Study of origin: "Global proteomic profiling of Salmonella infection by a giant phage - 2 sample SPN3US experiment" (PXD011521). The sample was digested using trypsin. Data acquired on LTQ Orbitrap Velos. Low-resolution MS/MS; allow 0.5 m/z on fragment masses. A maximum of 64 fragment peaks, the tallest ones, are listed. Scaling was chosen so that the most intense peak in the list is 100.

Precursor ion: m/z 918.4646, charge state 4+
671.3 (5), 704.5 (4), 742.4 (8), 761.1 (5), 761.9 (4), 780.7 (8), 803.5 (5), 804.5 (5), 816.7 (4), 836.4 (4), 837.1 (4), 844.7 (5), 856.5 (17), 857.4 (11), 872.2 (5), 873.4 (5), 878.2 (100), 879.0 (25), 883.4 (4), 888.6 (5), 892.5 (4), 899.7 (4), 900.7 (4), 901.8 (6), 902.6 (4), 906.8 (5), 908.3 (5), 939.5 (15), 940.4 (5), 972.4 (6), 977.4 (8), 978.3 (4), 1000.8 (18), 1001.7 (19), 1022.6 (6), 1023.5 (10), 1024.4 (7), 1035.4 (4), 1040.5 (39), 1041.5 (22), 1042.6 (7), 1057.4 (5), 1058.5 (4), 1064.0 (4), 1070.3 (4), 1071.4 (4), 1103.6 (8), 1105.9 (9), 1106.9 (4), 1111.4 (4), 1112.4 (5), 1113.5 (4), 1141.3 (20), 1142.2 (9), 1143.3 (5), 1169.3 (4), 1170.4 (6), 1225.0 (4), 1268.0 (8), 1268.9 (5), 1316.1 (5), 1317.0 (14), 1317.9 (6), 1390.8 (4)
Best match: LQVAAGMANPSPPVGPALGQQGVNIM(ox)EFC(cam)K(me3)AFNAK 25%; else none of these 75%
Observed mass: 3669.829 Da
Interpreted peaks:
671.3 5 b7+
704.5 4 ?
742.4 8 b8+
761.1 5 ?
761.9 4 ?
780.7 8 ?
803.5 5 ?
804.5 5 ?
816.7 4 ?
836.4 4 ?
837.1 4 ?
844.7 5 ?
856.5 17 b9+
857.4 11 b9+ isotope
872.2 5 ?
873.4 5 ?
878.2 100 y24+++
879.0 25 ?
883.4 4 ?
888.6 5 ?
892.5 4 ?
899.7 4 ?
900.7 4 ?
901.8 6 ?
902.6 4 ?
906.8 5 ?
908.3 5 ?
939.5 15 y26+++
940.4 5 ?
972.4 6 ?
977.4 8 y27+++
978.3 4 ?
1000.8 18 y17++
1001.7 19 ?
1022.6 6 ?
1023.5 10 b11-NH3+
1024.4 7 b11-NH3+ isotope
1035.4 4 ?
1040.5 39 b11+
1041.5 22 b11+ isotope
1042.6 7 ?
1057.4 5 ?
1058.5 4 ?
1064.0 4 ?
1070.3 4 ?
1071.4 4 ?
1103.6 8 ?
1105.9 9 ?
1106.9 4 ?
1111.4 4 ?
1112.4 5 ?
1113.5 4 ?
1141.3 20 y20++
1142.2 9 ?
1143.3 5 ?
1169.3 4 ?
1170.4 6 ?
1225.0 4 ?
1268.0 8 y23++
1268.9 5 ?
1316.1 5 ?
1317.0 14 ?
1317.9 6 ?
1390.8 4 b15+